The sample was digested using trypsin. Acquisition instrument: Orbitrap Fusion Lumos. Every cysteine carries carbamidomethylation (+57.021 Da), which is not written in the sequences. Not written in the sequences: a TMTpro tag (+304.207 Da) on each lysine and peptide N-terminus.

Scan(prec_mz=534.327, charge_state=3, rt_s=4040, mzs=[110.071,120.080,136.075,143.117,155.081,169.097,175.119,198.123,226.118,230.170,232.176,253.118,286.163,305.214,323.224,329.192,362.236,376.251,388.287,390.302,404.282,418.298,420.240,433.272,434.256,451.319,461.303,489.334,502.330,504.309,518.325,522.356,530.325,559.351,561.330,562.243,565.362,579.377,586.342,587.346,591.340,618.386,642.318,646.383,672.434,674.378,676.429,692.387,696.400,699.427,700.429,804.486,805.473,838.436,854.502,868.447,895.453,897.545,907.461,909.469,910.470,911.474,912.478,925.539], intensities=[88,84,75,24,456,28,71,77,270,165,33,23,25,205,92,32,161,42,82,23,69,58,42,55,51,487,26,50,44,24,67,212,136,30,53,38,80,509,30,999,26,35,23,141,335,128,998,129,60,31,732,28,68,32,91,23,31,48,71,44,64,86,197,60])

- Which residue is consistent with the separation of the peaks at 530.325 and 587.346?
  It works out to 57.021, which fits glycine (G) (residue mass 57.021).

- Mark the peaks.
  451.319  y1 +K
522.356  y2 +A
579.377  y3 +G
676.429  y4 +P
804.486  y6 +GA
362.236  b1 +G
530.325  b3 +PA
587.346  b4 +G
700.429  b5 +L
854.502  b7 +PG
925.539  b8 +A
502.330  a3
559.351  a4
672.434  a5
897.545  a8
155.081  PG internal
169.097  PA internal
226.118  PAG internal
305.214  cleaved tag

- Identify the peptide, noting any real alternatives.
  1) GPAGLPGAPGAK - 0.99

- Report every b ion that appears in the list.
  b1, b3, b4, b5, b7 and b8.

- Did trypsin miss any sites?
  Missed cleavages: none.